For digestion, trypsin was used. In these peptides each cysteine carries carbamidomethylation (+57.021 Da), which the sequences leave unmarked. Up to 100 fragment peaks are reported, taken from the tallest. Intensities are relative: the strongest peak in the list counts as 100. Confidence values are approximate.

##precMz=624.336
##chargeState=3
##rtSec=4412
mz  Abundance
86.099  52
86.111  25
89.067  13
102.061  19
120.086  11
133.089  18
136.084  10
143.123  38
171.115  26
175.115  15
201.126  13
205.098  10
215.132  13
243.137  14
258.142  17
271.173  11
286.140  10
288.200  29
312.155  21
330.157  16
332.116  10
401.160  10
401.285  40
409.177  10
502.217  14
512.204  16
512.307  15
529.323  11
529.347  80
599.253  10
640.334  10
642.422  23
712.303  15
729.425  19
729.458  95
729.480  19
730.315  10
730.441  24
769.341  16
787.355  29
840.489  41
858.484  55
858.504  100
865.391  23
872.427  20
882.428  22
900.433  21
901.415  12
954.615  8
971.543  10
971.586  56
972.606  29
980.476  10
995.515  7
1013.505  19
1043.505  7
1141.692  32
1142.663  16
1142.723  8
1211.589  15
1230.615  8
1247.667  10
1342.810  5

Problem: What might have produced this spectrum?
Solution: {"GLDDESLGLLESLQILR": "near certain, 99%"}

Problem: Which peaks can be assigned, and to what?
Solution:
86.099: immonium L/I
171.115: b2
258.142: a3
271.173: y2-NH3
286.140: b3
288.200: y2
401.160: b4
401.285: y3
512.204: b5-H2O
529.347: y4
642.422: y5
712.303: b7-H2O
729.458: y6
730.315: b7
769.341: b8-H2O
787.355: b8
840.489: y7-H2O
858.504: y7
872.427: a9
882.428: b9-H2O
900.433: b9
971.586: y8
995.515: b10-H2O
1013.505: b10
1141.692: y10
1211.589: b12-H2O

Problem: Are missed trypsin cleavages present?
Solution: Missed cleavages: none.

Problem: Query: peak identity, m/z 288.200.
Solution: It is y2 at m/z 288.200: the last 2 residues (LR), charge 1+.

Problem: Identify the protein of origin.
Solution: Uncharacterized protein (A0A3G1LWW0, Helicobacter pylori), residues 272 to 288; the same sequence is also encoded elsewhere (other genes: 4).

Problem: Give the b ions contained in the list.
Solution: b2, b3, b4, b7, b8, b9 and b10.